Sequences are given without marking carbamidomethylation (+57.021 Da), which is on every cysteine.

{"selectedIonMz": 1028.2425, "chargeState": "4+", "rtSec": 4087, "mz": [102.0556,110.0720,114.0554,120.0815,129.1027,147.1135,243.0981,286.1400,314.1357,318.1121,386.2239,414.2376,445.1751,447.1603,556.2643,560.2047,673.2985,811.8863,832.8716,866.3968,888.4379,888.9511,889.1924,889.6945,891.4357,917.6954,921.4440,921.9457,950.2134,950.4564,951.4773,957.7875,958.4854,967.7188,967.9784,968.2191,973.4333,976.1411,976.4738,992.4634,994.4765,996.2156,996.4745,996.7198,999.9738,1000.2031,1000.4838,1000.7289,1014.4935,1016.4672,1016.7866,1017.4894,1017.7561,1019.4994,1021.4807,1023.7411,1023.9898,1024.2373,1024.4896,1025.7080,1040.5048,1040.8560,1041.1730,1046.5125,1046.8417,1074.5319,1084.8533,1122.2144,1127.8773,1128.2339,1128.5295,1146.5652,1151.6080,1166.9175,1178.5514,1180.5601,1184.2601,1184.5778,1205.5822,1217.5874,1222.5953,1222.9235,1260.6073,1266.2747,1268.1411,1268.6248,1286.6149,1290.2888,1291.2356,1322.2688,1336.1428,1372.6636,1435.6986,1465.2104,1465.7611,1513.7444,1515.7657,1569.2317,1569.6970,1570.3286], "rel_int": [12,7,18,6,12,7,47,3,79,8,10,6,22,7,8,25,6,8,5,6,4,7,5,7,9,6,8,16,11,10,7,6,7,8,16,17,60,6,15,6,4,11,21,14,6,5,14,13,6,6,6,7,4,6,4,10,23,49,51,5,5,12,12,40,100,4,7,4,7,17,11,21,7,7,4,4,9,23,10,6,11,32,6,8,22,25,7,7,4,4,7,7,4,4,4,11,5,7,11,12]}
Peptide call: (ac)-AEAMDLGKDPNGPTHSSTLFVRDDGSSMSFYVRPSPAK
Chance of being right: 90%
Also possible: none found
Elemental formula: C177H273N49O60S2; Theoretical neutral mass: 4108.9259 Da; Mass error: +3.7 ppm; Cleavages seen: 14 of 37; Neutral mass: 4108.941 Da; Residues whose order the peaks leave open: G7-K8, P10-N11, G12-T14, H15-V21, R22-D24, G25-M28, S29-A37
Fragment annotation: 102.0556 is imm. E; 110.0720 is imm. H; 114.0554 is b1; 120.0815 is imm. F; 129.1027 is y1-H2O; 147.1135 is y1; 243.0981 is b2; 286.1400 is a3; 314.1357 is b3; 318.1121 is int AMD; 414.2376 is int DLGK; 445.1751 is b4; 560.2047 is b5; 673.2985 is b6; 866.3968 is b24³⁺; 950.4564 is y17²⁺; 967.7188 is y36⁴⁺; 967.9784 is y36⁴⁺ 13C; 973.4333 is b9; 976.1411 is y27³⁺; 976.4738 is y27³⁺ 13C; 999.9738 is y37⁴⁺; 1023.7411 is prec-H2O⁴⁺; 1023.9898 is prec-NH3⁴⁺; 1024.2373 is prec-NH3⁴⁺ 13C; 1024.4896 is prec-NH3⁴⁺ 13C2; 1046.5125 is y29³⁺; 1046.8417 is y29³⁺ 13C; 1084.8533 is y30³⁺; 1146.5652 is y32³⁺; 1151.6080 is y10; 1184.2601 is y33³⁺; 1222.5953 is y34³⁺; 1222.9235 is y34³⁺ 13C; 1266.2747 is y35³⁺; 1336.1428 is y24²⁺; 1513.7444 is y14

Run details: Sample source (organism): Homo sapiens. Recorded for this sample: extract: whole proteome; method: triplex SILAC (light/medium/heavy), basic reversed-phase fractionation, Q Exactive; silac mix: light DMSO, medium lenalidomide 1 uM, heavy lenalidomide 10 uM; fraction: 13. Enzyme: trypsin. Fragmentation: HCD.